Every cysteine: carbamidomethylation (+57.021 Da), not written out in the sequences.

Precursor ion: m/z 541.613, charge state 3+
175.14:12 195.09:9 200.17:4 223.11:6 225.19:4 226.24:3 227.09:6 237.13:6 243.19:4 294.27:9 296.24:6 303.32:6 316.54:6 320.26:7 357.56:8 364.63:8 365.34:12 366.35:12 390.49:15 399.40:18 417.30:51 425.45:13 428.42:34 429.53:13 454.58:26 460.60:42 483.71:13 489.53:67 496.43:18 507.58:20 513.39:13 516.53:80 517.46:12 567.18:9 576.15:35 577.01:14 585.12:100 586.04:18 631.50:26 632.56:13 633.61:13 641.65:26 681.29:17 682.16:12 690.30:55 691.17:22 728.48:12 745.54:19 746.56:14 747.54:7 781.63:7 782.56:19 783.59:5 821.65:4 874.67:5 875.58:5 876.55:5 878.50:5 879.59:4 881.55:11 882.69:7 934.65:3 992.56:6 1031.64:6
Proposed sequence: ES[Formyl]PLHGTQNTINKR
Chance of being right: 60%
Runners-up: [Formyl]-ESPLHGTQNTINKR 30%
The peaks do not settle the modification site.
Source protein: Avidin (AVD, P02701)
Taxon: Gallus gallus
Neutral mass: 1621.817 Da
Peaks accounted for, assuming the first:
175.14 12 y1
195.09 9 ?
200.17 4 ?
223.11 6 ?
225.19 4 ?
226.24 3 ?
227.09 6 b2-H2O
237.13 6 ?
243.19 4 ?
294.27 9 ?
296.24 6 ?
303.32 6 y2
316.54 6 ?
320.26 7 ?
357.56 8 ?
364.63 8 ?
365.34 12 ?
366.35 12 ?
390.49 15 y10+++
399.40 18 y3-H2O
417.30 51 y3
425.45 13 ?
428.42 34 ?
429.53 13 ?
454.58 26 ?
460.60 42 y12+++
483.71 13 ?
489.53 67 ?
496.43 18 ?
507.58 20 y9-H2O++
513.39 13 y4-NH3
516.53 80 y9++
517.46 12 ?
567.18 9 ?
576.15 35 ?
577.01 14 ?
585.12 100 y10++
586.04 18 ?
631.50 26 y5
632.56 13 y5 iso1
633.61 13 ?
641.65 26 y11++
681.29 17 ?
682.16 12 ?
690.30 55 y12++
691.17 22 ?
728.48 12 y6-NH3
745.54 19 y6
746.56 14 ?
747.54 7 ?
781.63 7 ?
782.56 19 ?
783.59 5 ?
821.65 4 ?
874.67 5 ?
875.58 5 ?
876.55 5 ?
878.50 5 b8
879.59 4 ?
881.55 11 ?
882.69 7 ?
934.65 3 ?
992.56 6 b9
1031.64 6 y9

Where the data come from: Derived from Homo sapiens. The sample: strain: MDA-MB-231; material: cells; extract: avidin pulldown of biotinylated proteins. Protein cleavage by trypsin. Data acquired on LTQ Orbitrap Velos. Expect fragment mass errors of up to 0.5 m/z.